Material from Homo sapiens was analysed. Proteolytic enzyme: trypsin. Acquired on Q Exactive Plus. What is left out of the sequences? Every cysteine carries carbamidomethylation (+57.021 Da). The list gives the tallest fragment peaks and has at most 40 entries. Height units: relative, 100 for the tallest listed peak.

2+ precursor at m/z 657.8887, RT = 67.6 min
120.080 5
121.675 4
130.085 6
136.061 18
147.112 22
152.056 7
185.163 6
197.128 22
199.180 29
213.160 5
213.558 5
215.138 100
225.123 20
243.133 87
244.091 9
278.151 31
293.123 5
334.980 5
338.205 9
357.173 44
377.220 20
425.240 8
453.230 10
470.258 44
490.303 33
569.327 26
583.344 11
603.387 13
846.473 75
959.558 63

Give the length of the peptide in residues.
Peptide length = 11 residues.

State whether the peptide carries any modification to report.
No, none to report.

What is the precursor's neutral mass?
Mass (neutral) 1313.763 Da, computed as (m/z − 1.00728) × 2.

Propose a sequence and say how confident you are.
ELIINEILVMK - 99%

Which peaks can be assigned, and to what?
215.14 is a2+, 243.13 is b2+, 846.47 is y7+, 959.56 is y8+, 357.17 is int INE, 470.26 is int IINE, 490.30 is y4+, 278.15 is y2+, 147.11 is y1+, 377.22 is y3+, 225.12 is b2-H2O+, 603.39 is y5+, 583.34 is b5+, 244.09 is int NE, 338.21 is b3-H2O+, 130.09 is y1-NH3+, 185.16 is int LV-CO, 213.16 is int LV

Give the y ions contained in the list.
y1, y2, y3, y4, y5, y7 and y8.

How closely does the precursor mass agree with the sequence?
The theoretical value, m/z 657.8887, yields a relative error of 0.0 ppm.

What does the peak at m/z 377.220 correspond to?
m/z 377.220 is identified as y3+, representing the last 3 residues (VMK), charge 1+.

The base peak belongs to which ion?
The peak at m/z 215.138 is a2+: the first 2 residues (EL), charge 1+, minus CO.